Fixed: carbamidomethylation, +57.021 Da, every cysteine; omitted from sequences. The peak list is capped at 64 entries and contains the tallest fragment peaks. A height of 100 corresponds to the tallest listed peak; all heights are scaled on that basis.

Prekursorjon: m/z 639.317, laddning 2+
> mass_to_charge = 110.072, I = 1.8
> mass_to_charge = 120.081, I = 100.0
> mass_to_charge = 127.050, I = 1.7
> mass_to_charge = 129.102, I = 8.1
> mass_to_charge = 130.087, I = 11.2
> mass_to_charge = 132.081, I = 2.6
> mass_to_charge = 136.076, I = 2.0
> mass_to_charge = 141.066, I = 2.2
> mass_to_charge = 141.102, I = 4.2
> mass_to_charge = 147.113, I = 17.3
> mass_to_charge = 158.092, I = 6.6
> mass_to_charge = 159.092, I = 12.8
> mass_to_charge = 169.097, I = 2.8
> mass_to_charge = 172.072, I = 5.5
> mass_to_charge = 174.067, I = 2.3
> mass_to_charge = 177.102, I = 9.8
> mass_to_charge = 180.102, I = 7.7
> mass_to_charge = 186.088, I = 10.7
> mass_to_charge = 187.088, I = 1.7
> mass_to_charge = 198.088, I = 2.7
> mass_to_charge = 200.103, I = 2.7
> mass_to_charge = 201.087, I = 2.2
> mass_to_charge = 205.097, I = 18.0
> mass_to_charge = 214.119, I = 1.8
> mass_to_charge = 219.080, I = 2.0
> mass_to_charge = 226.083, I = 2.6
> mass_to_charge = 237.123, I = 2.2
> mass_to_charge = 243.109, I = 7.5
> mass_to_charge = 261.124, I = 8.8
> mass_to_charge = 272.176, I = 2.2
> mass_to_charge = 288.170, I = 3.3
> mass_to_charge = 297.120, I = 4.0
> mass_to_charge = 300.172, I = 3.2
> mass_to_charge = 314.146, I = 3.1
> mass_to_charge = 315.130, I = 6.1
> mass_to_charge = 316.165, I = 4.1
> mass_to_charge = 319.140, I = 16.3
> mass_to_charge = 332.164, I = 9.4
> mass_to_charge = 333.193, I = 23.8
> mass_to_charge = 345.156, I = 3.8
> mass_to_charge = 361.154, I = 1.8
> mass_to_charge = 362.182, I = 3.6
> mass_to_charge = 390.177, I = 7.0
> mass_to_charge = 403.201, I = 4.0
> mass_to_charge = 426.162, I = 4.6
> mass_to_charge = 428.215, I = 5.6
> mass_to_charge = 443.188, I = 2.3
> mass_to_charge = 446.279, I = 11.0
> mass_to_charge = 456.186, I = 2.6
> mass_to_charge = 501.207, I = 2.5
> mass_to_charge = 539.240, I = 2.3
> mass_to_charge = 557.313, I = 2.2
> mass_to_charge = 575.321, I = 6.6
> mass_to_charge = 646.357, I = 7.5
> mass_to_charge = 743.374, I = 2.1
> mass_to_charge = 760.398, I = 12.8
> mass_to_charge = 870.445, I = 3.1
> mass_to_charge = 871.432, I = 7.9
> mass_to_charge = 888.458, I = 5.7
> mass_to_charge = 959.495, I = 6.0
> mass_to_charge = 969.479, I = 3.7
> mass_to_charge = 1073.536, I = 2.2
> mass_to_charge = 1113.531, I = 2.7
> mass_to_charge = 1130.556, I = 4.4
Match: FGNAQNAELWK
Confidence: 0.99
Mods: none
Formula: C58H84N16O17
Explained intensity: 81%
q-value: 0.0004
Labelled peaks:
* 120.081 = Imm-F
* 333.193 = y2
* 205.097 = b2
* 147.113 = y1
* 319.140 = b3
* 159.092 = Imm-W
* 760.398 = y6
* 130.087 = y1-NH3
* 446.279 = y3
* 186.088 = int NA
* 177.102 = a2
* 129.102 = y1-H2O
* 871.432 = y7-NH3
* 243.109 = int QN
* 646.357 = y5
* 390.177 = b4
* 158.092 = int NA-CO
* 575.321 = y4
* 315.130 = int NAE
* 959.495 = y8
* 888.458 = y7
* 428.215 = int NAEL
* 172.072 = int GN
* 1130.556 = y10
* 316.165 = y2-NH3
* 297.120 = int NAE-H2O
* 362.182 = a4
* 300.172 = int LW
* 870.445 = y7-H2O
* 314.146 = int NAQ
* 200.103 = int AQ
* 501.207 = b5-NH3
* 443.188 = int QNAE
* 557.313 = y4-H2O
* 201.087 = int AE
* 1073.536 = y9
* 272.176 = int LW-CO
* 743.374 = y6-NH3
* 187.088 = b2-H2O

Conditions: Species listed for the study: Spodoptera frugiperda and Trichoplusia ni. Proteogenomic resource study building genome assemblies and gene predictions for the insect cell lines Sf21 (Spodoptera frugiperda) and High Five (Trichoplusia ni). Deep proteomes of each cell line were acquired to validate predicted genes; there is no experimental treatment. Sample conditions: strain: Sf21; material: cells; extract: tryptic peptides, high pH reversed-phase prefractionated; method: MaxQuant Andromeda peak list, HCD FTMS. Digestion of the proteins employed trypsin. Processing: isotope clusters collapsed and converted to charge 1; other peaks left as measured.